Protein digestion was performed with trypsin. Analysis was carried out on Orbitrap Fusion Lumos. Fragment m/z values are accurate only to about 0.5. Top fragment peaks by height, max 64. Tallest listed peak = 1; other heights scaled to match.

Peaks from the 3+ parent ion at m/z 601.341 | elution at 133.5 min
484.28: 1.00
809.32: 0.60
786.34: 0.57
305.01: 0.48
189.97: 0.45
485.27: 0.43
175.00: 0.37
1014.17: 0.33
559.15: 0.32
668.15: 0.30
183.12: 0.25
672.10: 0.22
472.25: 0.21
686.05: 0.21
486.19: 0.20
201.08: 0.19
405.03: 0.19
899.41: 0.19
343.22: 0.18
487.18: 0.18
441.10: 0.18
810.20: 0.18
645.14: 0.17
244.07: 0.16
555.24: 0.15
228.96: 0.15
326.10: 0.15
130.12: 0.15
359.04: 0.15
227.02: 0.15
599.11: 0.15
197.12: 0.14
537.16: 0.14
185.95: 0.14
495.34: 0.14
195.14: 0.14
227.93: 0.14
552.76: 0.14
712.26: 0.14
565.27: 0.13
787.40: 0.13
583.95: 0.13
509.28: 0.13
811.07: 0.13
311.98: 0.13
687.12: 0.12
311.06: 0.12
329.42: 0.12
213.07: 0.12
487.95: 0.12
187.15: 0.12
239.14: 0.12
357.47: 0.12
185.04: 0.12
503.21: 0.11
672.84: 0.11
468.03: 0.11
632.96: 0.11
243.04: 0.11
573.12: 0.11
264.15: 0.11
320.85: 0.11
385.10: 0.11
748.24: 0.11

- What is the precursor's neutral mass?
  By the relation M = (m/z − 1.00728) × 3, M is 1801.001 Da.

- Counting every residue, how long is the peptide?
  The peptide has 16 residues.

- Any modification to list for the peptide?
  No.

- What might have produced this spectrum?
  ETVENLPPLPLDPVLR, near certain

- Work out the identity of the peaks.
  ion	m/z
y1	175.00
b2-H2O	213.07
b3-H2O	311.98
b4-H2O or b8 2+	441.10
y4	484.28
y4 isotope	485.27
y10 2+	559.15
b5	573.12
y5	599.11
b6-H2O	668.15
b6	686.05
b6 isotope	687.12
y6	712.26
y14 2+	786.34
y7	809.32
y7 isotope	810.20

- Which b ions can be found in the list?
  b5 and b6.

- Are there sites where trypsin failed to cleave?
  Zero missed sites.